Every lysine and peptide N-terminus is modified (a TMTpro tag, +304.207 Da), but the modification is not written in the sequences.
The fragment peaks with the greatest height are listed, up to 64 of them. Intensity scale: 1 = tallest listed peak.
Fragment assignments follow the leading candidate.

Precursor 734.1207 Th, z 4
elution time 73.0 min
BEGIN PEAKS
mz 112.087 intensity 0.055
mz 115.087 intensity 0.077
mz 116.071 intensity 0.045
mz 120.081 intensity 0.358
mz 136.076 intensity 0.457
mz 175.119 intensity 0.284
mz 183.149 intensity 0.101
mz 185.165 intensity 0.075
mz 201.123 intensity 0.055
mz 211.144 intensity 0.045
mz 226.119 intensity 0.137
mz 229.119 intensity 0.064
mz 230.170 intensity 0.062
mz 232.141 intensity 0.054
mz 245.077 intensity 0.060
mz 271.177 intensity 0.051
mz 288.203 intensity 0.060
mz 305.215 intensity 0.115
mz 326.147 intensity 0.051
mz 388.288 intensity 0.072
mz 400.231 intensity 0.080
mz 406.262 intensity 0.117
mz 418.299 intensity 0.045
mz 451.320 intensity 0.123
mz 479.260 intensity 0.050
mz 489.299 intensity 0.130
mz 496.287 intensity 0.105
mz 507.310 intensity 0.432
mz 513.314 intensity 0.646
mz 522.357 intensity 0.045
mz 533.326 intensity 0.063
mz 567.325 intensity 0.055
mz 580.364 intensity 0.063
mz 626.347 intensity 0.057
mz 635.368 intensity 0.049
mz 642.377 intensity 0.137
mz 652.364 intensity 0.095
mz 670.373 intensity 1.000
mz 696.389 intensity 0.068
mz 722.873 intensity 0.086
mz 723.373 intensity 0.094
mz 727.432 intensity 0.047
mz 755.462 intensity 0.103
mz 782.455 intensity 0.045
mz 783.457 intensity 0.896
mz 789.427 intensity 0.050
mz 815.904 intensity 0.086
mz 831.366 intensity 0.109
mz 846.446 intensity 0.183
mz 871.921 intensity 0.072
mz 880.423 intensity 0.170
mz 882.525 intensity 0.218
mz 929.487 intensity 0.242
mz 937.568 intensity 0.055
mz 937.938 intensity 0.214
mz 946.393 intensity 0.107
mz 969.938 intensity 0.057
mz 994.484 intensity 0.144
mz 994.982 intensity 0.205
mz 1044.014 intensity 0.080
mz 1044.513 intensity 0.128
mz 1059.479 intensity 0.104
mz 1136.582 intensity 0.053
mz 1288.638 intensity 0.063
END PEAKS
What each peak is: 175.12: y(1) | 288.20: y(2) | 513.31: y(4) | 789.43: y(6) | 846.45: y(7) | 969.94: y(16)^2 | 406.26: b(1) | 507.31: b(2) | 670.37: b(3) | 783.46: b(4) | 882.53: b(5) | 1044.51: b(15)^2 | 271.18: y(2)-NH3 | 496.29: y(4)-NH3 | 929.49: y(8)-CH4SO | 1288.64: y(11)-CH4SO | 937.94: y(16)-CH4SO^2 | 489.30: b(2)-H2O | 652.36: b(3)-H2O | 642.38: a(3) | 755.46: a(4) | 201.12: int(LD-CO) | 226.12: int(PQ) | 229.12: int(LD) | 245.08: int(DE) | 112.09: imm(R-NH3) | 120.08: imm(F) | 136.08: imm(Y) | 305.22: cleaved tag
Suggested sequence: TTYLVLDEADRMLDM(+15.99)GFEPQIR
Certainty: moderate
Next best: TTYLVLDEADRM(+15.99)LDMGFEPQIR [very weak]

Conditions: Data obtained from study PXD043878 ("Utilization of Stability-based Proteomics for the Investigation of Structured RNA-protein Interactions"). Source organism: Homo sapiens. Recorded for this sample: strain: LNCaP; material: nuclear lysate. Proteolytic enzyme: trypsin. The measurements used Orbitrap Exploris 480 as the mass spectrometer and HCD for fragmentation.